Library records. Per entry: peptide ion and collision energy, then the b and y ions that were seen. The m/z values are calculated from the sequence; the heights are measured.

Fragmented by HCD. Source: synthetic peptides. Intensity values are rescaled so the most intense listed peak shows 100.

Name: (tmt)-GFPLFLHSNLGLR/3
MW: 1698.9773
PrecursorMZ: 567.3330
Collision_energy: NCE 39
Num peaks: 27
175.119 21 y1
287.192 8 b1
288.203 2 y2
345.224 9 y3
398.725 34 y7^2
434.260 100 b2
455.267 2 y8^2
458.309 8 y4
521.308 5 b7^2
528.801 2 y9^2
531.313 11 b3
564.824 3 b8^2
572.352 24 y5
621.845 4 b9^2
633.870 2 y11^2
644.397 99 b4
659.383 98 y6
678.387 2 b10^2
706.898 3 b11^2
707.404 3 y12^2
791.465 73 b5
796.442 63 y7
904.549 27 b6
909.526 20 y8
1056.595 11 y9
1169.679 2 y10
1266.732 2 y11

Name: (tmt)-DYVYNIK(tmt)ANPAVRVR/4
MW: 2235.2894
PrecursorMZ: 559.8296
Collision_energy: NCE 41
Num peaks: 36
175.119 33 y1
265.182 3 y4^2
274.187 11 y2
300.701 2 y5^2
345.197 36 b1
349.227 28 y6^2
406.248 2 y7^2
413.933 3 y9^3
430.288 5 y3
441.767 7 y8^2
451.628 2 y10^3
489.642 3 y11^3
508.260 74 b2
529.357 10 y4
543.997 6 y12^3
577.019 3 y13^3
600.394 6 y5
607.329 100 b3
620.396 13 y9^2
631.374 13 y14^3
655.044 6 b13^3
676.938 4 y10^2
677.892 30 b7^2
688.067 7 b14^3
697.447 29 y6
713.411 12 b8^2
733.959 10 y11^2
770.392 44 b4
811.490 7 y7
815.491 13 y12^2
854.477 2 b11^2
865.025 2 y13^2
882.527 10 y8
884.435 38 b5
946.557 3 y14^2
997.519 7 b6

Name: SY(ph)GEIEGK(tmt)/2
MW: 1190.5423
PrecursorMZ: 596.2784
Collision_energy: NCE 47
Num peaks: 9
331.069 100 b2
376.276 27 y1
388.090 63 b3
433.297 91 y2
517.133 9 b4
562.340 64 y3
675.424 19 y4
804.466 2 y5
861.488 6 y6